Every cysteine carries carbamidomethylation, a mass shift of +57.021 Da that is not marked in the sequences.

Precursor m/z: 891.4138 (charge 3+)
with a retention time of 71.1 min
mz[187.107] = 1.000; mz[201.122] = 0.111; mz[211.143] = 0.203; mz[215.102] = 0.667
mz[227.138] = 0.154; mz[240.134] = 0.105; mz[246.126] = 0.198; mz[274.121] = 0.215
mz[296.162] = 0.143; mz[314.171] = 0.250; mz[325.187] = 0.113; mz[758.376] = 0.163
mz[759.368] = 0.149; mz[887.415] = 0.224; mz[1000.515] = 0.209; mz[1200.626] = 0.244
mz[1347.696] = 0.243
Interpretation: DVVCLNDVSCYFSLLEGGRPEDK (0.90)
Modifications: only the fixed ones
Calculated mass: 2671.2258 Da
Precursor mass error: -2.3 ppm
Share of listed intensity explained: 84%
Cleavages seen: 7 of 22
Order not fixed by the main ion series: D1-V2, C4-Y11, S13-L14, G17-K23
Assigned peaks:
| m/z | ion |
|---|---|
| 187.107 | a2 |
| 215.102 | b2 |
| 314.171 | b3 |
| 1200.626 | y11 |
| 1347.696 | y12 |
| 887.415 | y8 |
| 274.121 | int(CL) |
| 1000.515 | y9 |
| 246.126 | int(CL-CO) |
| 758.376 | y7 |
| 296.162 | b3-H2O |
| 201.122 | int(SL) |

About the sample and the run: Species sampled: Homo sapiens. Sample details: material: skin, inner arm (sun-protected); extract: cellular fraction (NaCl/CHAPS). Digest: trypsin. These spectra were measured on LTQ Orbitrap Velos.